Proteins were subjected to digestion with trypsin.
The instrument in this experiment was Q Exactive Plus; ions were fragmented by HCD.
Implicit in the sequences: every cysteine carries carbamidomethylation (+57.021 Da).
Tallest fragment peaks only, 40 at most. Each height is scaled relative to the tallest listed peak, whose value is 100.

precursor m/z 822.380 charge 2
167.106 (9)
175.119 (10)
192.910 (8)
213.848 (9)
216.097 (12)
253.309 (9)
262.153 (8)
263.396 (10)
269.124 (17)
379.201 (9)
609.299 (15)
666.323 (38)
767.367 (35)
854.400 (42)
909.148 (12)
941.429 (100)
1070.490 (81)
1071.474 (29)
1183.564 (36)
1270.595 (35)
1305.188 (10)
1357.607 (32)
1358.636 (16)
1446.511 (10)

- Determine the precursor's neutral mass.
  1642.745 Da, where the mass equals 2 times (m/z − 1.00728).

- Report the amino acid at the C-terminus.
  R = arginine.

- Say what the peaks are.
  m/z 175.119: y_1
m/z 216.097: int(SQ)
m/z 262.153: y_2
m/z 269.124: b_3-H2O
m/z 609.299: y_5
m/z 666.323: y_6
m/z 767.367: y_7
m/z 854.400: y_8
m/z 941.429: y_9
m/z 1070.490: y_10
m/z 1183.564: y_11
m/z 1270.595: y_12
m/z 1357.607: y_13

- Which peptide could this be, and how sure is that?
  ASQSSLESSTGPSYSR [near certain, 99%]